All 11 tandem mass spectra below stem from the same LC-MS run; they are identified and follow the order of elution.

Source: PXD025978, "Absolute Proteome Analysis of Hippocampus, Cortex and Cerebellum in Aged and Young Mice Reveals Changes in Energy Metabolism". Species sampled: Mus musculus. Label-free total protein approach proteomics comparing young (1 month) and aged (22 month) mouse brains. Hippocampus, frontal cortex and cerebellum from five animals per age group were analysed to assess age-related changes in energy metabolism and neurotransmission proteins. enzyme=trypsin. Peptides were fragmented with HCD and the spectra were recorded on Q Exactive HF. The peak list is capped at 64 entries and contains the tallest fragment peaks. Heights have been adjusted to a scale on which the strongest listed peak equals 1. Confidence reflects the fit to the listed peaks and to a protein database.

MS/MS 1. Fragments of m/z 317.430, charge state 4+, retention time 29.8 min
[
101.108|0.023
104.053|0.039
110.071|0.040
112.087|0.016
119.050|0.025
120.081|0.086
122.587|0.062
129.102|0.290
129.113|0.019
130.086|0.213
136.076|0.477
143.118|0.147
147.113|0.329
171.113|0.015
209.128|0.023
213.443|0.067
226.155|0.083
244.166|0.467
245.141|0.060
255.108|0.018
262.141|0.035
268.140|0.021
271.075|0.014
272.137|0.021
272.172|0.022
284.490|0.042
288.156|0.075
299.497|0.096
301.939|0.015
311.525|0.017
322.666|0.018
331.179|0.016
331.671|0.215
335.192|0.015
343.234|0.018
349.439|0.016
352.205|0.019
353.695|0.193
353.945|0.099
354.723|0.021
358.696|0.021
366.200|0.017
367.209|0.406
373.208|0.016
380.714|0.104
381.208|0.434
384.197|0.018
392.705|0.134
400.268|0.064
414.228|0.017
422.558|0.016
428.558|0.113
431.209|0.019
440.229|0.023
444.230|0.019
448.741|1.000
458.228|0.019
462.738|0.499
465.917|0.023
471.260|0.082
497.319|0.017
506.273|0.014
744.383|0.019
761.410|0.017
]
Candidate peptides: {"FRDRSVYVPK": 0.99}
Modifications: none
Chemical formula: C58H91N17O15
Share of listed intensity explained: 52%
Measured neutral mass: 1265.691 Da
Annotation:
Imm-K	101.11
Imm-R-NH3	112.09
Imm-F	120.08
y2^2+	122.59
y1-H2O	129.10
Imm-R	129.11
y1-NH3	130.09
Imm-Y	136.08
y1	147.11
y2-H2O	226.16
y2	244.17
y4-NH3^2+	245.14
internal-RD	272.14
b4^2+	288.16
b5-H2O^2+	322.67
b5^2+	331.67
y3	343.23
b6^2+	381.21
b7^2+	462.74
internal-RSVY	506.27
b6-NH3	744.38
b6	761.41

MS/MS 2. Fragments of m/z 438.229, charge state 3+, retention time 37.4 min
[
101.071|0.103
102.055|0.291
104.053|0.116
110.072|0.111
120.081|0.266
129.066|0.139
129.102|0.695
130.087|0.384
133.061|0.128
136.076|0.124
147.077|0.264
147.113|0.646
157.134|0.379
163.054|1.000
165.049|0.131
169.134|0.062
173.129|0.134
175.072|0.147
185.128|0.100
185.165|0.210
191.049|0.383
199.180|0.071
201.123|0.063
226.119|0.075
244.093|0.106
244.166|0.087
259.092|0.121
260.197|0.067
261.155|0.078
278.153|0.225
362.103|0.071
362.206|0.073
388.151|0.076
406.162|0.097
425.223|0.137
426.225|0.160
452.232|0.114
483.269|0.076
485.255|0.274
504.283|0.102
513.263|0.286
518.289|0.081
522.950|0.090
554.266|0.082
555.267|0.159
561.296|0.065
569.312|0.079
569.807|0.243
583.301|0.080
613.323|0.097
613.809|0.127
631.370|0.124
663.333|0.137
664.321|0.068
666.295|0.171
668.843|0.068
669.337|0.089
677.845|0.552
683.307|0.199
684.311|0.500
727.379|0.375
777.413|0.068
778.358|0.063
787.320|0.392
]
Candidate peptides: {"SSLMNRYVTNK": 0.99}
Modifications: none
Chemical formula: C55H93N17O18S
Share of listed intensity explained: 27%
Measured neutral mass: 1311.665 Da
Annotation:
Imm-M	104.05
y1-H2O	129.10
y1-NH3	130.09
Imm-Y	136.08
a2	147.08
y1	147.11
b2	175.07
y2	261.16
y3	362.21
y8^2+	513.26
y9-NH3^2+	561.30
y9^2+	569.81
y10^2+	613.32

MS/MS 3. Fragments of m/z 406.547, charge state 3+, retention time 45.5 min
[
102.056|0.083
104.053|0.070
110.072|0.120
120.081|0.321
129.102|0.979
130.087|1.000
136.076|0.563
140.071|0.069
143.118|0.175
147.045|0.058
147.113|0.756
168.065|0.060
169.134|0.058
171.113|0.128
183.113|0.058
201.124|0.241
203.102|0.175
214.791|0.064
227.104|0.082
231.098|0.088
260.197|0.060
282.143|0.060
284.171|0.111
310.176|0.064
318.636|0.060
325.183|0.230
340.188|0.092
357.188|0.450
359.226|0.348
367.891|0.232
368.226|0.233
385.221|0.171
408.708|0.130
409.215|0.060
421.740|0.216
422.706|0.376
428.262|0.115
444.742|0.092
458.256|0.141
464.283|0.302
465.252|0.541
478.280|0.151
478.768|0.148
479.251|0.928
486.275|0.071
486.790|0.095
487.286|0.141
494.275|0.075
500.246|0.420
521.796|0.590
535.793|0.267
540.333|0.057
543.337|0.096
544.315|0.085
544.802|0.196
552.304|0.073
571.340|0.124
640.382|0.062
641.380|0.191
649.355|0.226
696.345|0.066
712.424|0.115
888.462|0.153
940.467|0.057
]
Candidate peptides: {"TEVGDNWRLK": 0.90}
Modifications: none
Chemical formula: C53H84N16O17
Share of listed intensity explained: 25%
Measured neutral mass: 1216.619 Da
Annotation:
Imm-E	102.06
y1-H2O	129.10
y1-NH3	130.09
y1	147.11
a2	203.10
b2	231.10
y2	260.20
y7^2+	444.74
y8^2+	494.28
y7	888.46

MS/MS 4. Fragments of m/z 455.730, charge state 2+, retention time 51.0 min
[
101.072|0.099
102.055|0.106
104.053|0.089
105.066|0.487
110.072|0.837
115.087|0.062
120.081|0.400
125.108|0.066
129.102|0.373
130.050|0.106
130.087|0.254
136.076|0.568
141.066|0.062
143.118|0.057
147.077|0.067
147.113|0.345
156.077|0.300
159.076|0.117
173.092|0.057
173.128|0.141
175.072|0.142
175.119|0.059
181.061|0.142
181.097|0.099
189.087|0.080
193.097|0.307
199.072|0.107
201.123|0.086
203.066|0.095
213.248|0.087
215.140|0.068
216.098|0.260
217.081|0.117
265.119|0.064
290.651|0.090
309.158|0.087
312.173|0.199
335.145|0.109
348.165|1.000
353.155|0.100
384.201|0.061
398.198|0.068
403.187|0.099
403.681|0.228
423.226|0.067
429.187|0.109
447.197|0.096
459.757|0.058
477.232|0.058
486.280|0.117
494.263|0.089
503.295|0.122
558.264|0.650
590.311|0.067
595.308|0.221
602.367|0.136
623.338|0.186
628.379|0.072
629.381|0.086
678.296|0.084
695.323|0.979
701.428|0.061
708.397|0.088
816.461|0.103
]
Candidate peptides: {"DSLTAFEK": 0.90}
Modifications: none
Chemical formula: C40H63N9O15
Share of listed intensity explained: 19%
Measured neutral mass: 909.445 Da
Annotation:
Imm-E	102.06
Imm-F	120.08
y1-H2O	129.10
y1-NH3	130.09
y1	147.11
a2	175.07
b2	203.07
y3	423.23
y4-NH3	477.23
y4	494.26
y5	595.31
y6	708.40

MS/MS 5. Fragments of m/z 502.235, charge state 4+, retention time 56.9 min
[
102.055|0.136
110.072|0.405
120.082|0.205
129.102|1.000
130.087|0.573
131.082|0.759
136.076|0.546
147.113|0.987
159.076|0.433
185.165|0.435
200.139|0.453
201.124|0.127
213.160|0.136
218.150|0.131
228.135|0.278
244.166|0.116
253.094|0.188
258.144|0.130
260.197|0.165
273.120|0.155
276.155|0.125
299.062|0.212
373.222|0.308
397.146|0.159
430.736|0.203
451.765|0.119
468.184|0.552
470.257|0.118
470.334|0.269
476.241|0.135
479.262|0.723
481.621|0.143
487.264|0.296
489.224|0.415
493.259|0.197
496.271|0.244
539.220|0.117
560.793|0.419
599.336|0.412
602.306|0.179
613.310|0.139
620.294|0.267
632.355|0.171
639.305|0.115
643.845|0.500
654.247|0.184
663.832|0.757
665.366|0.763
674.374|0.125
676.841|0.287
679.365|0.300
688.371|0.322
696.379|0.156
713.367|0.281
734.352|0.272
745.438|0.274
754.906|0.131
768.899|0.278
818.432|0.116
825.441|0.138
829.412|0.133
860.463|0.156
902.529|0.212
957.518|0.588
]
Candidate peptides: {"HDSGAADLERVTDYAEEK": 0.99}
Modifications: none
Chemical formula: C83H128N24O34
Share of listed intensity explained: 32%
Measured neutral mass: 2004.911 Da
Annotation:
Imm-E	102.06
Imm-H	110.07
y1-H2O	129.10
y1-NH3	130.09
Imm-Y	136.08
y1	147.11
b2	253.09
y2-H2O	258.14
y2	276.16
b4	397.15
b5	468.18
y4	476.24
b6	539.22
y10^2+	620.29
y5	639.31
b7	654.25
y11^2+	676.84
y12^2+	734.35

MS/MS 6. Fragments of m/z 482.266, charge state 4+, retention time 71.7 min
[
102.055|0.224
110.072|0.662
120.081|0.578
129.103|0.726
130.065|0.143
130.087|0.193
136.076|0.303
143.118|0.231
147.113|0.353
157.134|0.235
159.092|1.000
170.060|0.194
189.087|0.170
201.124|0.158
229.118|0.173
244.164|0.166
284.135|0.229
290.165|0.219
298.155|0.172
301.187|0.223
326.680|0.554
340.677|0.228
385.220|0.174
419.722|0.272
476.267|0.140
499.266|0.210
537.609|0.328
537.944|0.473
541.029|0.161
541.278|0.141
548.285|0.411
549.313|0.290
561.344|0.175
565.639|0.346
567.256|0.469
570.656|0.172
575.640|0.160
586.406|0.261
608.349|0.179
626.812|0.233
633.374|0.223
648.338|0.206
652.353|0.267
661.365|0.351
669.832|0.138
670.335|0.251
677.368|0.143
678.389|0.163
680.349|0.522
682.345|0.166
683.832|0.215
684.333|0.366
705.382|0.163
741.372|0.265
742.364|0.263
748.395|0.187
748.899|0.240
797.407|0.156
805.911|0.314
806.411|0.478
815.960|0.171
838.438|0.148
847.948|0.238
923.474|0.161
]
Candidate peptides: {"HVRVM[+15.9949]AGALEGDIFIGPK": 0.90}
Modifications: oxidation on M5
Chemical formula: C86H140N24O24S
Share of listed intensity explained: 23%
Measured neutral mass: 1925.035 Da
Annotation:
Imm-E	102.06
Imm-H	110.07
Imm-F	120.08
y1-H2O	129.10
y1-NH3	130.09
y1	147.11
y2	244.16
y3	301.19
b8^2+	419.72
b9^2+	476.27
y5	561.34
b12^2+	626.81
b8	838.44

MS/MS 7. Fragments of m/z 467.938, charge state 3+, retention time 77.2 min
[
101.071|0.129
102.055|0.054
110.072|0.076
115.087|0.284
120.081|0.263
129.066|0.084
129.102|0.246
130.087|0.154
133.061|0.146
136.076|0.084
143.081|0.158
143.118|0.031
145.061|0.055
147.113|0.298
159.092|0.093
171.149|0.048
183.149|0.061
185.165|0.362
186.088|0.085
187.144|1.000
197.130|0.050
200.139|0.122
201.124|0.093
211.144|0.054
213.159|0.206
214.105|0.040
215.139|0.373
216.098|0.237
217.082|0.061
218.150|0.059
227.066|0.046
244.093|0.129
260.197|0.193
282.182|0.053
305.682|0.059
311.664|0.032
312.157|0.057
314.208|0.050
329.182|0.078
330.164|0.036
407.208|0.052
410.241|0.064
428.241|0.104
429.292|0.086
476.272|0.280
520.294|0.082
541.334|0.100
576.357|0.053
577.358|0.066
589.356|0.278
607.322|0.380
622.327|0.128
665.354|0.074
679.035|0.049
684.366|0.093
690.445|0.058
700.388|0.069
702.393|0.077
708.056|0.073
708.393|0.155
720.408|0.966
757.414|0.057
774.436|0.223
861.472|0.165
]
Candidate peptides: {"LVTNLSGQLSELK": 0.99}
Modifications: none
Chemical formula: C61H108N16O21
Share of listed intensity explained: 33%
Measured neutral mass: 1400.792 Da
Annotation:
Imm-Q	101.07
Imm-E	102.06
y1-H2O	129.10
y1-NH3	130.09
y1	147.11
a2	185.17
b2	213.16
y2	260.20
internal-LSE-H2O	312.16
b3	314.21
internal-TNL	329.18
internal-LSE	330.16
b4-H2O	410.24
y4	476.27
b5	541.33
y5	589.36
y6-NH3	700.39
y7-NH3	757.41
y7	774.44
y8	861.47
Another precursor seems to contribute: TILSLMTR, 2+, precursor 467.77. Ions: b2 215.14, y3 407.21, y4 520.29, y5 607.32, y6 720.41

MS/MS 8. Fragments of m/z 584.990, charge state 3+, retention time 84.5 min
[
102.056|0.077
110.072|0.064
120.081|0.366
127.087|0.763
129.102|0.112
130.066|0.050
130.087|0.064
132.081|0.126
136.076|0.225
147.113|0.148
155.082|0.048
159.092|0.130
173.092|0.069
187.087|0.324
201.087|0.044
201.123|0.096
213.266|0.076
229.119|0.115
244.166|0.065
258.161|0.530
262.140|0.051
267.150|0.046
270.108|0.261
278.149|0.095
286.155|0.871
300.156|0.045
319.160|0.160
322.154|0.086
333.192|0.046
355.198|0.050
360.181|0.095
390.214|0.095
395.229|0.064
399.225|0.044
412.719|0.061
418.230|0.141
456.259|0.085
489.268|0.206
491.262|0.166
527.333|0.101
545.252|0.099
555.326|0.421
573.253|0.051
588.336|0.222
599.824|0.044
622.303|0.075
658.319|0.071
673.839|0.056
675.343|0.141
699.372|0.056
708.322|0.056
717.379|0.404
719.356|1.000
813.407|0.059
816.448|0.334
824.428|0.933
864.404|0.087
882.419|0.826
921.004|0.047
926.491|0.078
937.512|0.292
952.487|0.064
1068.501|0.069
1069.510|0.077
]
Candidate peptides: {"ARDIVPGDIVEVAVGDK": 0.99}
Modifications: none
Chemical formula: C76H129N21O26
Share of listed intensity explained: 43%
Measured neutral mass: 1751.948 Da
Annotation:
Imm-E	102.06
y1-H2O	129.10
y1-NH3	130.09
y1	147.11
y2	262.14
internal-PGD	270.11
y6-NH3^2+	286.16
internal-EVA	300.16
y3	319.16
internal-VEVA	399.23
b8^2+	412.72
y4	418.23
b4	456.26
y5	489.27
a5	527.33
b5	555.33
y6	588.34
y12^2+	599.82
y7-H2O	699.37
y7	717.38
y8	816.45
b8	824.43
b9	937.51

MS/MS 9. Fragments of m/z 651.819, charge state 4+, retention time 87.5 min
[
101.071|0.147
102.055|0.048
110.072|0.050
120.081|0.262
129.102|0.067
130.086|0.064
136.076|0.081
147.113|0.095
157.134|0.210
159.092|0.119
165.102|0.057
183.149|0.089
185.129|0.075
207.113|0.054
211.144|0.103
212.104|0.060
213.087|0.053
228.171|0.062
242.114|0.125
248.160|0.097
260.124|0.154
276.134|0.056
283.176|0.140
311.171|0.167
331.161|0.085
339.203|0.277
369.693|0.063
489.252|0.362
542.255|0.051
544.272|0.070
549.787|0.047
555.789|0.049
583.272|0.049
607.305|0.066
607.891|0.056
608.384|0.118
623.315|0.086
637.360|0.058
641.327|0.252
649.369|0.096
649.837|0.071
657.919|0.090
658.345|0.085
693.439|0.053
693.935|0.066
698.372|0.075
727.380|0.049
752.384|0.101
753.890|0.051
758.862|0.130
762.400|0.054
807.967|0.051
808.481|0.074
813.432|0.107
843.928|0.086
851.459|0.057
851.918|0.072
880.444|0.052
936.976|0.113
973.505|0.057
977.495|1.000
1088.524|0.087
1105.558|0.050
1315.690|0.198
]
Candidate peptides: {"FSPDLWGVSVCTVDGQRHSIGDTK": 0.90}
Modifications: none
Chemical formula: C113H174N32O37S
Share of listed intensity explained: 19%
Measured neutral mass: 2603.247 Da
Annotation:
Imm-Q	101.07
Imm-H	110.07
Imm-F	120.08
y1-H2O	129.10
y1-NH3	130.09
y1	147.11
Imm-W	159.09
a2	207.11
y2	248.16
b5-H2O	542.26
y10^2+	549.79
y11^2+	607.31
y14^2+	758.86
y16^2+	851.92
Another precursor seems to contribute: TSAAPGGVPLQPQDLEFTK, 3+, precursor 652.68. Ions: b3 260.12, b4 331.16, y5 637.36, b8 641.33, y6 752.38, b10 851.46, y7 880.44, y8 977.50, y9 1105.56, y11 1315.69

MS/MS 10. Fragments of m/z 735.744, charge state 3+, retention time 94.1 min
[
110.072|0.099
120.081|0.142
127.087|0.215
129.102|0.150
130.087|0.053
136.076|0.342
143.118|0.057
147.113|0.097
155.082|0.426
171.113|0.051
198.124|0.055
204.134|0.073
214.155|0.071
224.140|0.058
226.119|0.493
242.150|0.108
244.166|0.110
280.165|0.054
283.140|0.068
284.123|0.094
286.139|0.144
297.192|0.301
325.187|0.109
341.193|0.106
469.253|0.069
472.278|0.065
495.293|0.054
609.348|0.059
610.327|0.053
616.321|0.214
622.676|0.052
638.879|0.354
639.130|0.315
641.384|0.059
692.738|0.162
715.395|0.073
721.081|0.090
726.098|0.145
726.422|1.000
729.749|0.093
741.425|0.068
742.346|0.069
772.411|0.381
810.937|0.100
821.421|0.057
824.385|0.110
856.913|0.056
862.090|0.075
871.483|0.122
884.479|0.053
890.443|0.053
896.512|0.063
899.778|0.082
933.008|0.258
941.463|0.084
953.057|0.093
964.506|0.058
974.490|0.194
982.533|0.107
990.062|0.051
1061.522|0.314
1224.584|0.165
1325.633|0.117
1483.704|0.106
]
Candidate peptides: {"QLVPFGLVRFGVAPDHPEVK": 0.90}
Modifications: none
Chemical formula: C104H161N27O26
Share of listed intensity explained: 19%
Measured neutral mass: 2204.210 Da
Annotation:
Imm-H	110.07
Imm-F	120.08
y1-H2O	129.10
y1-NH3	130.09
y1	147.11
a2	214.16
b2-H2O	224.14
b2	242.15
y4	472.28
precursor-H2O^3+	729.75
b14^2+	741.43
y15^2+	810.94
y7	821.42
y16^2+	884.48
y17^2+	933.01
y9-NH3	974.49
y18^2+	982.53
Another precursor seems to contribute: GPAVGIDLGTTYSCVGVFQHGK, 3+, precursor 736.04. Ions: b2 155.08, y2 204.13, b3 226.12, b4 325.19, y3 341.19, y4 469.25, b6 495.29, y5 616.32, y7 772.41, y8 871.48, y10 1061.52, y11 1224.58, y12 1325.63, y14 1483.70

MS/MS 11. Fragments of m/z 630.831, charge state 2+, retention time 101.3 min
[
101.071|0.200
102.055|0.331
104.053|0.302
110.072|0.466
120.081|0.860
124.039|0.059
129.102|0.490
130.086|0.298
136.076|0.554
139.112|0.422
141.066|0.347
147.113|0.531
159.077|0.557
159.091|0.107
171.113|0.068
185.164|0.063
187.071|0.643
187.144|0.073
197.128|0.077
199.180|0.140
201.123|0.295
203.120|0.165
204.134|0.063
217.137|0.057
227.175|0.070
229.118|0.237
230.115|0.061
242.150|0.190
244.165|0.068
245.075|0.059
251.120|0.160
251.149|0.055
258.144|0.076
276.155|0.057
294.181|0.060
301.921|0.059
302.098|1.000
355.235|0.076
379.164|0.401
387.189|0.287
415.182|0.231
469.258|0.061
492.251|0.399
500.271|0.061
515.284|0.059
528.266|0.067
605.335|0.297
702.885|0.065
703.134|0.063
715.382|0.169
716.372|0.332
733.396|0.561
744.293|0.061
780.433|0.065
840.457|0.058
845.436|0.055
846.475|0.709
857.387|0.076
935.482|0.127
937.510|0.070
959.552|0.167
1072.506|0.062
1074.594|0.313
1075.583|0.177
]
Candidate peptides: {"GEDLIQILCEK": 0.99}
Modifications: none
Chemical formula: C54H93N13O19S
Share of listed intensity explained: 64%
Measured neutral mass: 1259.647 Da
Annotation:
Imm-Q	101.07
Imm-E	102.06
y1-H2O	129.10
y1-NH3	130.09
y1	147.11
a2	159.08
b2	187.07
internal-LI-CO	199.18
internal-DL-CO	201.12
internal-LI	227.18
internal-DL	229.12
internal-IQ	242.15
internal-ED	245.08
y2-H2O	258.14
y2	276.16
b3	302.10
internal-LIQ	355.24
y3	379.16
a4	387.19
b4	415.18
y4	492.25
a5	500.27
b5	528.27
y5	605.34
y6-H2O	715.38
y6-NH3	716.37
y6	733.40
y7	846.48
y8	959.55
y9	1074.59